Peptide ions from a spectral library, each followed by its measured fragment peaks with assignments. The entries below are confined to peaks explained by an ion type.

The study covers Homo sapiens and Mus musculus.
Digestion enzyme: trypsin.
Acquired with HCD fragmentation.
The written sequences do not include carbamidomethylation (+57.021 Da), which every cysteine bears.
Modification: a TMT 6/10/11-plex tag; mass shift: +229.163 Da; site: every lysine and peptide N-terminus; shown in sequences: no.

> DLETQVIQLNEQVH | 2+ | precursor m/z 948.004
110.071 : 32 <Imm-H>
156.076 : 95 <y1+>
228.133 : 9 <int. QV>
230.169 : 17 <whole tag>
237.133 : 6 <y2-H2O+>
242.150 : 12 <int. IQ>
244.091 : 11 <int. NE>
255.144 : 21 <y2+>
258.108 : 5 <int. EQ>
339.165 : 8 <int. LNE-H2O>
345.196 : 23 <b1+>
357.177 : 8 <int. LNE>
366.176 : 9 <y3-NH3+>
372.148 : 8 <int. NEQ>
430.285 : 5 <a2+>
494.236 : 6 <y4-H2O+>
559.326 : 8 <a3+>
587.322 : 33 <b3+>
660.372 : 4 <a4+>
670.360 : 7 <b4-H2O+>
688.370 : 21 <b4+>
788.433 : 16 <a5+>
798.417 : 13 <b5-H2O+>
816.427 : 90 <b5+>
887.501 : 12 <a6+>
915.494 : 100 <b6+>
1028.578 : 56 <b7+>
1156.634 : 32 <b8+>
1269.711 : 9 <b9+>
1383.769 : 5 <b10+>
Probability: 99%

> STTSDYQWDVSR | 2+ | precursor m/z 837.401
136.076 : 17 <Imm-Y>
158.093 : 8 <y1-NH3+>
159.092 : 17 <Imm-W>
175.119 : 38 <y1+>
230.171 : 100 <whole tag>
245.125 : 15 <y2-NH3+>
262.152 : 10 <y2+>
289.208 : 9 <a1+>
317.204 : 17 <b1+>
361.222 : 70 <y3+>
418.251 : 16 <b2+>
476.248 : 10 <y4+>
519.302 : 14 <b3+>
606.342 : 7 <b4+>
721.364 : 73 <b5+>
790.391 : 12 <y6+>
828.402 : 12 <prec-H2O++>
884.427 : 22 <b6+>
953.458 : 59 <y7+>
1012.492 : 28 <b7+>
1155.537 : 11 <y9+>
1256.583 : 10 <y10+>
1313.602 : 29 <b9+>
Probability: 99%

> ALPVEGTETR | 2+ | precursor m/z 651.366
112.086 : 5 <Imm-R-NH3>
158.092 : 10 <y1-NH3+>
169.133 : 7 <int. PV-CO>
175.118 : 44 <y1+>
197.127 : 4 <int. PV>
230.170 : 71 <whole tag>
259.139 : 14 <y2-NH3+>
273.212 : 37 <a1+>
276.166 : 75 <y2+>
301.207 : 100 <b1+>
326.173 : 6 <int. PVE>
386.296 : 24 <a2+>
414.291 : 86 <b2+>
563.278 : 40 <y5+>
582.418 : 6 <a4+>
610.413 : 22 <b4+>
642.359 : 12 <prec-H2O++>
692.322 : 9 <y6+>
739.453 : 20 <b5+>
791.391 : 4 <y7+>
796.474 : 10 <b6+>
871.422 : 8 <y8-NH3+>
879.517 : 4 <b7-H2O+>
888.442 : 86 <y8+>
897.522 : 7 <b7+>
998.571 : 6 <a8+>
1001.524 : 24 <y9+>
1026.561 : 15 <b8+>
Probability: 99%

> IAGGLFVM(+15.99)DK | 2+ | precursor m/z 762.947
230.170 : 42 <whole tag>
315.259 : 14 <a1+>
343.255 : 16 <b1+>
376.276 : 31 <y1+>
386.297 : 2 <a2+>
414.292 : 10 <b2+>
471.313 : 3 <b3+>
491.303 : 5 <y2+>
528.334 : 8 <b4+>
574.340 : 9 <y3-CH4SO+>
613.424 : 6 <a5+>
638.340 : 2 <y3+>
641.418 : 12 <b5+>
673.408 : 5 <y4-CH4SO+>
730.947 : 100 <prec-CH4SO++>
760.488 : 5 <a6+>
788.486 : 9 <b6+>
820.475 : 5 <y5-CH4SO+>
859.560 : 9 <a7+>
884.476 : 1 <y5+>
887.555 : 9 <b7+>
933.565 : 2 <y6-CH4SO+>
970.594 : 3 <b8-CH4SO+>
990.578 : 2 <y7-CH4SO+>
1047.602 : 6 <y8-CH4SO+>
1085.616 : 7 <b9-CH4SO+>
1118.638 : 12 <y9-CH4SO+>
1149.621 : 2 <b9+>
1182.631 : 2 <y9+>
Probability: 99%